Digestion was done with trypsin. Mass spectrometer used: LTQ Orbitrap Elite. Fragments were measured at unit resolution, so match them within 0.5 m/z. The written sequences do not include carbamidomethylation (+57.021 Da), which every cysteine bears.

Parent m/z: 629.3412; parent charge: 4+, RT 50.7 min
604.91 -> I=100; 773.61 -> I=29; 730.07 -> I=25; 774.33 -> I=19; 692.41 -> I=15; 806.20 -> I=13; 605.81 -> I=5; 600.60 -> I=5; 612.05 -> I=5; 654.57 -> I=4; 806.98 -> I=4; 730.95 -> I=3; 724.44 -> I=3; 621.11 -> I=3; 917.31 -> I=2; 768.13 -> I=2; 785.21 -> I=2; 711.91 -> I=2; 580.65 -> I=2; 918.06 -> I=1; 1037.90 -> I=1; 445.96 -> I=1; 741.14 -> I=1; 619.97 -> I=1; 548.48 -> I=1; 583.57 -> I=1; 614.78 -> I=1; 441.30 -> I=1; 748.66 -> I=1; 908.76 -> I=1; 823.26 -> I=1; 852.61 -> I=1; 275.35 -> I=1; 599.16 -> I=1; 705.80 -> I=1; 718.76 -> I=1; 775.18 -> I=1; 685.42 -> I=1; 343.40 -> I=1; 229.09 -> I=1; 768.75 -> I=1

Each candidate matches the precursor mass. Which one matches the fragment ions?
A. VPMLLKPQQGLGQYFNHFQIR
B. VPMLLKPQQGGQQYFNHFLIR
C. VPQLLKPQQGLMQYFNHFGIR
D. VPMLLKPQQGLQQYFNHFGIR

B; VPMLLKPQQGGQQYFNHFLIR. In terms of matched b and y ions, the counts are 10 for A, 16 for B, 7 for C and 13 for D.

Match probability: 0.99
Identified fragments: 773.61 = y19^3+, 730.07 = y18^3+, 692.41 = y17^3+, 806.20 = y20^3+, 917.31 = y15^2+